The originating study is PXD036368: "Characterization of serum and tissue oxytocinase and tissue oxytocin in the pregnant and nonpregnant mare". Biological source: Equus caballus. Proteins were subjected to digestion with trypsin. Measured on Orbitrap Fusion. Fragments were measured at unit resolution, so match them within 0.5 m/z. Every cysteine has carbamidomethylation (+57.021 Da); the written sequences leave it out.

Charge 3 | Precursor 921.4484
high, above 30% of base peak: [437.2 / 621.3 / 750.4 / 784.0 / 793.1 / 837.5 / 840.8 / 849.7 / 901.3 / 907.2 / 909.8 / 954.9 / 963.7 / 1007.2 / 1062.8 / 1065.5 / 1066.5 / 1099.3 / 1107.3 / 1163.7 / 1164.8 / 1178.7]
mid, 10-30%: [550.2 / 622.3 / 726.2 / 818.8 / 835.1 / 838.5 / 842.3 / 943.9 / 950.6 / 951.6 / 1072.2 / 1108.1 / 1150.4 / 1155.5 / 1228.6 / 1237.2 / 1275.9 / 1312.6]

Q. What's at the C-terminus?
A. Arginine, R.

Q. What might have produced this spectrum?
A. IVALEVDHYSNAGNTLDLSEAIM[Oxidation]DR
Reliability: very high, 99%

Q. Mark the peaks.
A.
m/z 437.2: y3
m/z 550.2: y4
m/z 621.3: y5
m/z 622.3: y5 iso1
m/z 726.2: y13^2
m/z 750.4: y6
m/z 793.1: b15^2
m/z 818.8: y15^2
m/z 837.5: y7
m/z 838.5: y7 iso1
m/z 849.7: b16^2
m/z 907.2: b17^2
m/z 943.9: y17^2
m/z 950.6: y8
m/z 963.7: b18^2
m/z 1007.2: b19^2
m/z 1065.5: y9
m/z 1066.5: y9 iso1
m/z 1107.3: b21^2
m/z 1163.7: b22^2
m/z 1178.7: y10
m/z 1237.2: b23^2
m/z 1275.9: y23^2
m/z 1312.6: b12

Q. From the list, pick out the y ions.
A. y3, y4, y5, y6, y7, y8, y9, y10, y13, y15, y17 and y23.

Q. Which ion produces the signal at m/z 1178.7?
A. The identity of the m/z 1178.7 peak is y10: the last 10 residues (LDLSEAIMDR), charge 1+.